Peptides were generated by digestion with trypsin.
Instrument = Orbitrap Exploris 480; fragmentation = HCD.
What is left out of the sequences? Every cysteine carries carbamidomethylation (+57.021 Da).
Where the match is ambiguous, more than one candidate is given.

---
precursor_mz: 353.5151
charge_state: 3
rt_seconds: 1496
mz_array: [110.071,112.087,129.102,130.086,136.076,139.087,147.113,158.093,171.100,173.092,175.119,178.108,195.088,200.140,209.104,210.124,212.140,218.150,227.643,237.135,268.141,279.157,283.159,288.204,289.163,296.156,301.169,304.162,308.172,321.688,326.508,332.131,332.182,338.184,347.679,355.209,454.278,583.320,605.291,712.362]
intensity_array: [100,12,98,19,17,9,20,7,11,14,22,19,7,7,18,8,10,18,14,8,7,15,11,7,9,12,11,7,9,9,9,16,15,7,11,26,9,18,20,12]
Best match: M(ox)KAEEVHAK (very high, 99%)
Calculated mass: 1057.5226 Da; Bonds covered: 6 of 8; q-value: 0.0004; Termini: one end was not made by the enzyme
Peak assignments: 110.07: imm H; 129.10: y1-H2O; 355.21: y3; 147.11: y1; 130.09: y1-NH3; 178.11: y3 2+; 583.32: y5; 218.15: y2; 209.10: int HA; 332.18: parent-CH4SO 3+; 227.64: y4 2+; 712.36: y6; 283.16: y5-H2O 2+; 347.68: y6-H2O 2+; 212.14: b2-CH4SO; 454.28: y4; 308.17: int VHA; 237.14: int VH; 200.14: y2-H2O; 338.18: y3-NH3